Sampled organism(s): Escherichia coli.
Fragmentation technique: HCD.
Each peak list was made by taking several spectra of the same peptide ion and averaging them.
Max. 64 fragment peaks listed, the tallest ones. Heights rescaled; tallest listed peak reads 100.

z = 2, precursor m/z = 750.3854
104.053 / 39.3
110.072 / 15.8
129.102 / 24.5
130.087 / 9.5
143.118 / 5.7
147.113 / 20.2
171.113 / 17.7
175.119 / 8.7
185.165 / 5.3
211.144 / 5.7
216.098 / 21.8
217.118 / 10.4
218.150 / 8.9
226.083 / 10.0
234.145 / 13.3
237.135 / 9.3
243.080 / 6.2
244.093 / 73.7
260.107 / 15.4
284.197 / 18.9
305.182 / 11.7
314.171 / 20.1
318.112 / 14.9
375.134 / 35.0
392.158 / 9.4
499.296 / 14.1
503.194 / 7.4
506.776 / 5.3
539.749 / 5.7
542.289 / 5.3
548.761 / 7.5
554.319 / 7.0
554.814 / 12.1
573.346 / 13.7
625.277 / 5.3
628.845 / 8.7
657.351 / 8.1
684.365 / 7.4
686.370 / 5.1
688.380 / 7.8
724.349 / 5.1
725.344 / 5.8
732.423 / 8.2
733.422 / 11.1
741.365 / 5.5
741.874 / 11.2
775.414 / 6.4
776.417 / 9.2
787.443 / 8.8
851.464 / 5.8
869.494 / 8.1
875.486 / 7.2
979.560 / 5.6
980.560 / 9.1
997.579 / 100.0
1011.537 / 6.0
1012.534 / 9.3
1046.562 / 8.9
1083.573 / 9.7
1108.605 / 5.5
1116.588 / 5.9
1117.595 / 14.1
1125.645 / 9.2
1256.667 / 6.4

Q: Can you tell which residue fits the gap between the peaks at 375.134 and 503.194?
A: The gap amounts to 128.060; the matching residue is glutamine (Q) at residue mass 128.059.

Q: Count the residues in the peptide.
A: 13 residues in total.

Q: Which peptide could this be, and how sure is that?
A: NEMQPIVDRQAAK (prob. 99%)

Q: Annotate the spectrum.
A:
104.05 → Imm-M
129.10 → y1-H2O
130.09 → y1-NH3
147.11 → y1
211.14 → internal PI
216.10 → a2
218.15 → y2
226.08 → b2-H2O
244.09 → b2
260.11 → internal MQ
375.13 → b3
499.30 → y9(2+)
503.19 → b4
554.32 → y10-H2O(2+)
554.81 → y10-NH3(2+)
573.35 → y5
628.85 → y11(2+)
684.37 → y12-H2O(2+)
688.38 → y6
741.87 → p-NH3(2+)
787.44 → y7
979.56 → y9-H2O
980.56 → y9-NH3
997.58 → y9
1108.61 → y10-NH3
1125.65 → y10
1256.67 → y11

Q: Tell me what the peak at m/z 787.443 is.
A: The peak at m/z 787.443 comes from y7, that is, the last 7 residues (VDRQAAK), charge 1+.

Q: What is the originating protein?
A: Small ribosomal subunit protein bS20 (rpsT, P0A7U7), residues 52 to 64.